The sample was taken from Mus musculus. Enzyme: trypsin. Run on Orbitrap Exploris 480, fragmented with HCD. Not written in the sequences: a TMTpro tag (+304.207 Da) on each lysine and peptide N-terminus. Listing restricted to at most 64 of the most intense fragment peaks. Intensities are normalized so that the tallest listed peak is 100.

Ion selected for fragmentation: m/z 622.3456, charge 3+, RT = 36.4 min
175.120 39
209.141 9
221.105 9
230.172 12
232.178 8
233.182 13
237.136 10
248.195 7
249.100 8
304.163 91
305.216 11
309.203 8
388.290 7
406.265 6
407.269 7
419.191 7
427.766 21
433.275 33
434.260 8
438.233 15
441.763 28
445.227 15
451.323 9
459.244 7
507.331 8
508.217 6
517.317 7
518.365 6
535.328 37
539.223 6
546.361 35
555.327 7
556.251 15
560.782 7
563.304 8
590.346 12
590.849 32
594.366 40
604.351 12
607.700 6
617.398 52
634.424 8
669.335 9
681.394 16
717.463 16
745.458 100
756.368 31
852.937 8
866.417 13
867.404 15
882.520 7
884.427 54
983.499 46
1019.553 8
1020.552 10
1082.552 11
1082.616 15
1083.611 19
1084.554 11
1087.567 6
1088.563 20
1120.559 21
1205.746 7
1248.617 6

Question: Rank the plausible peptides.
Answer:
1. QLAQHVQSLHDER | 90%

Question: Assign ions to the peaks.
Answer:
  745.46 b4
  304.16 y2
  884.43 y7
  617.40 b3
  983.50 y8
  175.12 y1
  546.36 b2
  433.28 b1
  756.37 y6
  441.76 b5(2+)
  1120.56 y9
  717.46 a4
  556.25 y4
  867.40 y7-17
  866.42 y7-18
  305.22 cleaved tag
  237.14 HV internal
  209.14 HV-28 internal
  669.34 y5
  419.19 y3
  560.78 y9(2+)
  555.33 b7(2+)
  882.52 b5
  1248.62 y10
  518.37 a2
  539.22 y4-17

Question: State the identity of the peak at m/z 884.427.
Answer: What appears at m/z 884.427 is y7, namely the last 7 residues (QSLHDER), charge 1+.